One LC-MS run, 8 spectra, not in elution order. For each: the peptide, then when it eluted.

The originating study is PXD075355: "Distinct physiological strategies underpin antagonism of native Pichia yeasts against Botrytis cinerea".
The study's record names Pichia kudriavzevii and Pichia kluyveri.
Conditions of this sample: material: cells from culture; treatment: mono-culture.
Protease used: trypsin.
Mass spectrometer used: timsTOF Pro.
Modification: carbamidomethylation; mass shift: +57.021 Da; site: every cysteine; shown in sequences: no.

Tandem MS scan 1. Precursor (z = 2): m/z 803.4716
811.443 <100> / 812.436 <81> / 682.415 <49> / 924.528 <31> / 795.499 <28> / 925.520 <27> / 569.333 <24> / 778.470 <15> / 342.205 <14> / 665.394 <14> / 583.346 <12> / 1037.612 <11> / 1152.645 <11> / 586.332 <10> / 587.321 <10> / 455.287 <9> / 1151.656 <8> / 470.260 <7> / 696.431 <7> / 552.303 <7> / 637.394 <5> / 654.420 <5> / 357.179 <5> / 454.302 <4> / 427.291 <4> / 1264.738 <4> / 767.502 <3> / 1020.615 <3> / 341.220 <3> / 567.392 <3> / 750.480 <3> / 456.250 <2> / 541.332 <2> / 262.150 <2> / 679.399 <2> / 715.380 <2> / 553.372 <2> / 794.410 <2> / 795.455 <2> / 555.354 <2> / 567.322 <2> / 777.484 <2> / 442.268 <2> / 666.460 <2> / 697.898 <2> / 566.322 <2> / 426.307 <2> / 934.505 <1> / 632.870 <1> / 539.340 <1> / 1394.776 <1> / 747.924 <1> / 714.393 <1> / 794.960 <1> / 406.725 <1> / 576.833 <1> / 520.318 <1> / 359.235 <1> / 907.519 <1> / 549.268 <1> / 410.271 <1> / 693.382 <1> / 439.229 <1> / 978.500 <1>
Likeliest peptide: LVELNIIPQPLNSR
Certainty: 99%
Next best: none
Ion assignments: 262.150 y2; 341.220 int. LNI; 342.205 b3; 357.179 int. ELN; 427.291 a4; 454.302 int. LNII; 455.287 b4; 456.250 int. VELN; 470.260 int. ELNI; 541.332 a5; 552.303 b5-NH3; 567.322 y10-H2O^2; 569.333 b5; 586.332 y5; 632.870 y11^2; 654.420 a6; 665.394 b6-NH3; 682.415 b6; 714.393 y6; 767.502 a7; 777.484 b7-H2O; 778.470 b7-NH3; 794.410 y7-NH3; 794.960 prec-NH3^2; 795.455 prec-NH3^2 13C; 795.499 b7; 811.443 y7; 924.528 y8; 1020.615 b9; 1037.612 y9; 1151.656 y10; 1264.738 y11
Eluted at 25.9 min

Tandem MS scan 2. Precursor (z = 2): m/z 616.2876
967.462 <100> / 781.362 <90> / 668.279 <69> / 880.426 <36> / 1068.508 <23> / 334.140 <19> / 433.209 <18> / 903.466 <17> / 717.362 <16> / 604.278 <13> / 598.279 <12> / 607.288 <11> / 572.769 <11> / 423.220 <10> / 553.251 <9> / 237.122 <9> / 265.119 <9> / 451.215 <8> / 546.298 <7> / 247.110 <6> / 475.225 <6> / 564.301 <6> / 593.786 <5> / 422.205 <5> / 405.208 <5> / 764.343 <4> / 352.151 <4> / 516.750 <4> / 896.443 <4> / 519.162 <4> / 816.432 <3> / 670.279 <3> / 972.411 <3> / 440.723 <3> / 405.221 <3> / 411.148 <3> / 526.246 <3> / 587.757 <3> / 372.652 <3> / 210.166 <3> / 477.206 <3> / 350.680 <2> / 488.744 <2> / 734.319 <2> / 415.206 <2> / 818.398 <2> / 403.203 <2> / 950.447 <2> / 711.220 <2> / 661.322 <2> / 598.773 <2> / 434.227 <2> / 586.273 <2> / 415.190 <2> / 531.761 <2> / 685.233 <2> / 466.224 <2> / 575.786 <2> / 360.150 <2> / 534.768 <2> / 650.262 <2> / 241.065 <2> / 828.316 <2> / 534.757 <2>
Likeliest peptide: YTSVIDMM[Oxidation]QK
Certainty: 95%
Next best: none
Ion assignments: 237.122 a2; 247.110 b2-H2O; 265.119 b2; 334.140 b3-H2O; 352.151 b3; 422.205 y3; 433.209 b4-H2O; 440.723 y7^2; 451.215 b4; 475.225 y8-H2O^2; 526.246 y9-NH3^2; 534.757 y9^2; 546.298 b5-H2O; 553.251 y4; 564.301 b5; 604.278 y5-CH4SO; 607.288 prec-H2O^2; 650.262 y5-H2O; 661.322 b6-H2O; 668.279 y5; 717.362 y6-CH4SO; 764.343 y6-NH3; 781.362 y6; 816.432 y7-CH4SO; 880.426 y7; 903.466 y8-CH4SO; 950.447 y8-NH3; 967.462 y8; 1068.508 y9
Eluted at 17.5 min

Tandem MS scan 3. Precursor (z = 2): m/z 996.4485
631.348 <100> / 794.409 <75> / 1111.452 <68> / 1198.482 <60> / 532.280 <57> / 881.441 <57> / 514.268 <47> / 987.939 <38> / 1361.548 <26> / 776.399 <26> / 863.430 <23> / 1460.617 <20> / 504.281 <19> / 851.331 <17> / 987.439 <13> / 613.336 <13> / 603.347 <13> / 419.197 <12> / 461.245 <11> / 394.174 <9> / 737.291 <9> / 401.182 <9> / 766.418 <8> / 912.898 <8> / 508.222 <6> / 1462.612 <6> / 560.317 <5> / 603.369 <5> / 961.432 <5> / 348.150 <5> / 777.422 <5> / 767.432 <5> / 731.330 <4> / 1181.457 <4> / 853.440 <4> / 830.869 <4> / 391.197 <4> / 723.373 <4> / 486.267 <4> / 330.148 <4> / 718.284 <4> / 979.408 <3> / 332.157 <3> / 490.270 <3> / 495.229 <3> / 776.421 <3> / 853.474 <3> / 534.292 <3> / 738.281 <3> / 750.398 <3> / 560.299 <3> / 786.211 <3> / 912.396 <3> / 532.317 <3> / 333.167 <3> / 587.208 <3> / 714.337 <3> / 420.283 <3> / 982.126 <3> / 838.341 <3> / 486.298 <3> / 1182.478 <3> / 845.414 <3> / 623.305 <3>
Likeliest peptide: APYSIVYSPYNNDNSCK
Certainty: 99%
Next best: none
Ion assignments: 332.157 b3; 391.197 a4; 394.174 y3; 401.182 b4-H2O; 419.197 b4; 504.281 a5; 508.222 y4; 514.268 b5-H2O; 532.280 b5; 603.347 a6; 613.336 b6-H2O; 631.348 b6; 718.284 int. PYNNDN; 723.373 int. PYSIVY; 737.291 y6; 766.418 a7; 776.399 b7-H2O; 794.409 b7; 830.869 y14^2; 851.331 y7; 863.430 b8-H2O; 881.441 b8; 912.396 y15^2; 987.439 prec-H2O^2; 987.939 prec-NH3^2; 1111.452 y9; 1181.457 y10-NH3; 1198.482 y10; 1361.548 y11; 1460.617 y12
Eluted at 18.6 min

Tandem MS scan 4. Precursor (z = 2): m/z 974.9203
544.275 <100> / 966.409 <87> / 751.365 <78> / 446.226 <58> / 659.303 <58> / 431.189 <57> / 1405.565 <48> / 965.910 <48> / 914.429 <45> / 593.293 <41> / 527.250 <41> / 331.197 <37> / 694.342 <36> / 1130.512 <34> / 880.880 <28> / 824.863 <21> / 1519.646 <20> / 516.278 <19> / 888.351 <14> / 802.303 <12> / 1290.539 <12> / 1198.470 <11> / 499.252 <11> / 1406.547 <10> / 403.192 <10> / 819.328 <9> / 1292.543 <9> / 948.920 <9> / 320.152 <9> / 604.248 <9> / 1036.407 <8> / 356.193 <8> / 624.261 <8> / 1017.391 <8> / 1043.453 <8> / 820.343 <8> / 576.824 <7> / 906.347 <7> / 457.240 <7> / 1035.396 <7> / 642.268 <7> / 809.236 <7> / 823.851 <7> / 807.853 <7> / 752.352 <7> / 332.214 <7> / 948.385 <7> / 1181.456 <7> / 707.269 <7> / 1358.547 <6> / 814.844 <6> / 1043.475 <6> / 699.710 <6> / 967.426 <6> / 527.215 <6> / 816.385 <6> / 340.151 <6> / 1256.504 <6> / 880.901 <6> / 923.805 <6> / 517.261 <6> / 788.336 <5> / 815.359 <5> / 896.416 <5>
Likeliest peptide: STNQIDCSEYGTFDPSK
Certainty: 99%
Next best: none
Ion assignments: 331.197 y3; 356.193 int. NQI; 403.192 a4; 431.189 b4; 446.226 y4; 457.240 int. TNQI; 516.278 a5; 527.250 b5-NH3; 544.275 b5; 593.293 y5; 642.268 b6-NH3; 659.303 b6; 694.342 y6; 751.365 y7; 802.303 b7-NH3; 814.844 y14-H2O^2; 819.328 b7; 823.851 y14^2; 880.880 y15^2; 888.351 b8-H2O; 896.416 y8-H2O; 914.429 y8; 965.910 prec-H2O^2; 966.409 prec-NH3^2; 1017.391 b9-H2O; 1035.396 b9; 1036.407 b9 13C; 1043.475 y9; 1130.512 y10; 1181.456 b10-NH3; 1198.470 b10; 1290.539 y11; 1405.565 y12
Eluted at 16.3 min

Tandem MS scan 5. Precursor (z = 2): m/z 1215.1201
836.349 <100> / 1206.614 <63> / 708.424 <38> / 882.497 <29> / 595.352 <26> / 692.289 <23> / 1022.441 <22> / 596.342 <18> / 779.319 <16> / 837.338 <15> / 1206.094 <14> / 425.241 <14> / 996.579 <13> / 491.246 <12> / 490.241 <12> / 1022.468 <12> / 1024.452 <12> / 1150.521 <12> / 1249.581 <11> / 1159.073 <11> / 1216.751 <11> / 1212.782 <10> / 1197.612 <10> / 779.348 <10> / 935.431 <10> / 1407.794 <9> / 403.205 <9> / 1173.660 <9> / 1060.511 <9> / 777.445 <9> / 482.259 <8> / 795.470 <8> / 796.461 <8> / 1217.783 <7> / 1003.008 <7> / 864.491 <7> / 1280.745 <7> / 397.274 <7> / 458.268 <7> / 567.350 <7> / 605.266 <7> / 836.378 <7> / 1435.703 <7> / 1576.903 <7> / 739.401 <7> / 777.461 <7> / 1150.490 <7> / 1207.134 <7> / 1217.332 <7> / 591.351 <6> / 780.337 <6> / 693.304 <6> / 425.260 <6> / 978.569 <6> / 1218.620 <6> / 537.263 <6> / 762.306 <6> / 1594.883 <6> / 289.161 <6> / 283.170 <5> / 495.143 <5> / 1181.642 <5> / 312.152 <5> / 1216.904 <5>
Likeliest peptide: IPVDGLLSSLNAVQSVGSSDSNNR
Certainty: 99%
Next best: none
Ion assignments: 289.161 y2; 403.205 y3; 425.241 b4; 482.259 b5; 490.241 y4; 567.350 a6; 595.352 b6; 605.266 y5; 692.289 y6; 708.424 b7; 762.306 y7-NH3; 777.445 b8-H2O; 779.319 y7; 795.470 b8; 836.349 y8; 864.491 b9-H2O; 882.497 b9; 935.431 y9; 1003.008 y20^2; 1022.441 y10; 1060.511 y21^2; 1150.521 y11; 1206.094 prec-H2O^2; 1206.614 prec-NH3^2; 1249.581 y12; 1407.794 b14
Eluted at 26.2 min

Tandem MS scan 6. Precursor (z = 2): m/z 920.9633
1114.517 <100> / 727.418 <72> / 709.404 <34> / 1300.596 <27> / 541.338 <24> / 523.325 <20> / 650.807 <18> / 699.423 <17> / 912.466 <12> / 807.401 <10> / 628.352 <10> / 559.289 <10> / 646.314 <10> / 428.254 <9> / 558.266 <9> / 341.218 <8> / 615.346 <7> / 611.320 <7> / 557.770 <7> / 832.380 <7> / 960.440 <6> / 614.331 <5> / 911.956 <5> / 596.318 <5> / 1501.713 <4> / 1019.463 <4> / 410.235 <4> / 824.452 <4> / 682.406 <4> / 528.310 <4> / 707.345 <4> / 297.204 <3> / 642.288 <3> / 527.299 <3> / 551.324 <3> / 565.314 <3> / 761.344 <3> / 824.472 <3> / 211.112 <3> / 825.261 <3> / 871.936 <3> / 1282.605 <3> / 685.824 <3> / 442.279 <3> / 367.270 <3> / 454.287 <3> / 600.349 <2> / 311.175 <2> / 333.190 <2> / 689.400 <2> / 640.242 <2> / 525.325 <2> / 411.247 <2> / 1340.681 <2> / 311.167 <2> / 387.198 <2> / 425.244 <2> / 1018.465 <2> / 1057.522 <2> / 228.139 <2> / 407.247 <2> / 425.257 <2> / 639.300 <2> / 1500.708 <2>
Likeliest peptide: VQLSIWPGGAADSPEGTR
Certainty: 99%
Next best: none
Ion assignments: 333.190 y3; 341.218 b3; 410.235 b4-H2O; 428.254 b4; 523.325 b5-H2O; 541.338 b5; 557.770 y12^2; 559.289 y5; 642.288 y13-NH3^2; 646.314 y6; 650.807 y13^2; 699.423 a6; 707.345 y14^2; 709.404 b6-H2O; 727.418 b6; 761.344 y7; 807.401 y16^2; 824.472 b7; 832.380 y8; 911.956 prec-H2O^2; 912.466 prec-NH3^2; 960.440 y10; 1114.517 y12; 1282.605 y13-H2O; 1300.596 y13; 1500.708 y15
Eluted at 22.5 min

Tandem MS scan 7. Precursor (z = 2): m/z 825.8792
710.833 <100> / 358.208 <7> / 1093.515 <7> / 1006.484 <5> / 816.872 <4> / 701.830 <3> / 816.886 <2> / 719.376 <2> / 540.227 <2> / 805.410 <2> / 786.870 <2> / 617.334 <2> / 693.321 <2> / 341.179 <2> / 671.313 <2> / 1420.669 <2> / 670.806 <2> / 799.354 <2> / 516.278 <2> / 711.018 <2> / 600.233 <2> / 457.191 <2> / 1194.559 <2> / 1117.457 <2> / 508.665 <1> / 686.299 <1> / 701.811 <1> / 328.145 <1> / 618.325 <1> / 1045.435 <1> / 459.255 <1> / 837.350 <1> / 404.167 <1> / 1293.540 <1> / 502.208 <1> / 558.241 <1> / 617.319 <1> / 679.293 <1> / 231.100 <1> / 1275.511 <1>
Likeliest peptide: TEPETSSNSTTGTPNK
Certainty: 99%
Next best: none
Ion assignments: 231.100 b2; 328.145 b3; 341.179 y3-NH3; 358.208 y3; 457.191 b4; 459.255 y4; 516.278 y5; 540.227 b5-H2O; 558.241 b5; 617.319 y6; 701.830 y14-H2O^2; 710.833 y14^2; 805.410 y8; 816.872 prec-H2O^2; 1006.484 y10; 1093.515 y11; 1117.457 b11-H2O; 1194.559 y12; 1275.511 b13-H2O; 1293.540 b13; 1420.669 y14
Eluted at 7.2 min

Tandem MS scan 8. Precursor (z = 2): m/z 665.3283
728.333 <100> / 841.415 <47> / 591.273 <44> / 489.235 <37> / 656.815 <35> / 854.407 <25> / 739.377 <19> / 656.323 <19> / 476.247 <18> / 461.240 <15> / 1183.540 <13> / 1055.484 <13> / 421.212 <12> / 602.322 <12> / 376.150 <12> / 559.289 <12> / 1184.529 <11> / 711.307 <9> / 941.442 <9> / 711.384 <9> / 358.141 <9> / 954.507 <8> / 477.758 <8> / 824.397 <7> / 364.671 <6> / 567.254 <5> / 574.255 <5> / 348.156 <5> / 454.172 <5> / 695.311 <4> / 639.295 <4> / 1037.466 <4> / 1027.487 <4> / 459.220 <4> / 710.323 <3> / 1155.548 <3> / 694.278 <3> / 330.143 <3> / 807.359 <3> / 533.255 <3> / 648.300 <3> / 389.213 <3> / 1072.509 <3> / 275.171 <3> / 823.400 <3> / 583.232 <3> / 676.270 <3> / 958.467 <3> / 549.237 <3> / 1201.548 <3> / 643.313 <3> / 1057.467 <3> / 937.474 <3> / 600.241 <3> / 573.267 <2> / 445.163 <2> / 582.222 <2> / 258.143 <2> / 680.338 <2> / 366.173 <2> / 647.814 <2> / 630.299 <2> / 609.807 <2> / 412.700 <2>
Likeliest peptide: [Gln->pyro-Glu]-QTYLLHDSNQK
Certainty: 99%
Next best: none
Ion assignments: 258.143 y2-NH3; 275.171 y2; 330.143 int. SNQ; 348.156 a3; 358.141 b3-H2O; 364.671 y6^2; 376.150 b3; 389.213 y3; 412.700 y7-NH3^2; 421.212 y7^2; 454.172 int. HDSN; 459.220 y4-NH3; 461.240 a4; 476.247 y4; 477.758 y8^2; 489.235 b4; 559.289 y9^2; 573.267 y5-H2O; 574.255 y5-NH3; 591.273 y5; 602.322 b5; 609.807 y10^2; 656.323 prec-H2O^2; 656.815 prec-NH3^2; 710.323 y6-H2O; 711.307 y6-NH3; 711.384 a6; 728.333 y6; 739.377 b6; 823.400 y7-H2O; 824.397 y7-NH3; 841.415 y7; 854.407 b7; 937.474 y8-NH3; 941.442 b8; 954.507 y8; 1027.487 a9; 1037.466 b9-H2O; 1055.484 b9; 1155.548 a10; 1183.540 b10
Eluted at 15.6 min